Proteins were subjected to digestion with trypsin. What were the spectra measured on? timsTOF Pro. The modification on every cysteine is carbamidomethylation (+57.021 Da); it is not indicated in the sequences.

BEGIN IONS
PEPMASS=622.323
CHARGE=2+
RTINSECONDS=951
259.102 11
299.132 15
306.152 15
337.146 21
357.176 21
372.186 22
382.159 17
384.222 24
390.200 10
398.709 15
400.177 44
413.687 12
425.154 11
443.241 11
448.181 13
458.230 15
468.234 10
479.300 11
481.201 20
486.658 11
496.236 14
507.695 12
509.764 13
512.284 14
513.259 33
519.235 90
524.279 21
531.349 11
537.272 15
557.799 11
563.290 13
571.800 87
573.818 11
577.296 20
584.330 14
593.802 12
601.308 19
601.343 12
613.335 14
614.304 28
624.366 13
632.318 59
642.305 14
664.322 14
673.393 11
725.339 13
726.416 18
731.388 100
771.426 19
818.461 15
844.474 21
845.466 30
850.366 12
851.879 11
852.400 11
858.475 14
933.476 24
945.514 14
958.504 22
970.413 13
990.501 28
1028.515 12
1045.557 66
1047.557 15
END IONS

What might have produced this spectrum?
* TPSNLVIEENK | confident, 99%

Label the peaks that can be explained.
299.13	int(PSN)
372.19	y3-H2O
390.20	y3
400.18	b4
496.24	b5-NH3
513.26	b5
519.24	y4
563.29	y10-NH3++
571.80	y10++
614.30	y5-H2O
624.37	int(PSNLVI)
632.32	y5
731.39	y6
844.47	y7
958.50	y8
1028.52	y9-NH3
1045.56	y9

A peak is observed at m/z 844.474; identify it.
At m/z 844.474 the ion is y7, which denotes the last 7 residues (LVIEENK), charge 1+.

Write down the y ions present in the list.
y3, y4, y5, y6, y7, y8, y9 and y10.

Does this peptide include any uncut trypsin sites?
No missed sites.